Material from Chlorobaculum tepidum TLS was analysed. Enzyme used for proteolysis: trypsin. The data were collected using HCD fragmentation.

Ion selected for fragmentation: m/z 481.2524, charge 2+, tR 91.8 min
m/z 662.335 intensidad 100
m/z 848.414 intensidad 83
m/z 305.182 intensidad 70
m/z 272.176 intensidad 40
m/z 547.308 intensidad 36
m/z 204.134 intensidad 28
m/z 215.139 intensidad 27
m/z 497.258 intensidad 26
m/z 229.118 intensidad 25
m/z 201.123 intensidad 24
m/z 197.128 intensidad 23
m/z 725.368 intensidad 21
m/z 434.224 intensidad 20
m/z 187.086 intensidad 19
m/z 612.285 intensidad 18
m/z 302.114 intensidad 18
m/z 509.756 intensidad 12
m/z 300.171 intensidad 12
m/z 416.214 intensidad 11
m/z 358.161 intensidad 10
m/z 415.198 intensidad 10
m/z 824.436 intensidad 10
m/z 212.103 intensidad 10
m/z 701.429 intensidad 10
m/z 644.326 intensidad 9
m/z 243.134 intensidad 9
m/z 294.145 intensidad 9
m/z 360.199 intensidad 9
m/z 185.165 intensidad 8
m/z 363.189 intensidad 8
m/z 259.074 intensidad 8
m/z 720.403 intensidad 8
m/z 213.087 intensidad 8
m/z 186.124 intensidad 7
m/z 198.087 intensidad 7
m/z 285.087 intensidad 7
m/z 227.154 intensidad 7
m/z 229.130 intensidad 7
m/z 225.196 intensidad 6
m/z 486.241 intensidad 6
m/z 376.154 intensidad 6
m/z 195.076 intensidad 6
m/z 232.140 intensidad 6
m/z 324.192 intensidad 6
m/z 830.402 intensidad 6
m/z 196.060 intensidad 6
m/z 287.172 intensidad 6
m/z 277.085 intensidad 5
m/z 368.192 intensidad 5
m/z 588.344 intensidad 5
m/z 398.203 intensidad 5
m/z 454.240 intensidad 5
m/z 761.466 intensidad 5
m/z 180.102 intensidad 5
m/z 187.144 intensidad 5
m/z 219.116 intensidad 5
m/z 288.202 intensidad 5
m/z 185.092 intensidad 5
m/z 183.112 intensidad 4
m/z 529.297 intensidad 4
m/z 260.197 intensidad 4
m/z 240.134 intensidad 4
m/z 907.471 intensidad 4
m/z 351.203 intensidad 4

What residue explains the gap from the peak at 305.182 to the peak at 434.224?
Spacing 129.042 -> glutamate (E), residue mass 129.043.

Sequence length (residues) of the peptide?
Residue count: 8.

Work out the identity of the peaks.
- 186.124: y2-H2O
- 201.123: DL-CO internal
- 204.134: y2
- 215.139: LE-CO internal
- 229.118: DL internal
- 243.134: LE internal
- 272.176: a2
- 287.172: y3-H2O
- 300.171: b2
- 302.114: WD internal
- 305.182: y3
- 358.161: DLE internal
- 415.198: b3
- 416.214: y4-H2O
- 434.224: y4
- 529.297: y5-H2O
- 547.308: y5
- 644.326: y6-H2O
- 662.335: y6
- 830.402: y7-H2O
- 848.414: y7

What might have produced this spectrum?
1) IWDLETGK - 0.99

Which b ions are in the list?
b2 and b3.

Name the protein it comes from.
WD-repeat family protein (CT1986, Q8KB12), residues 199 to 206.

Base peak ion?
m/z 662.335 is due to y6, that is, the last 6 residues (DLETGK), charge 1+.

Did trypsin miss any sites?
None.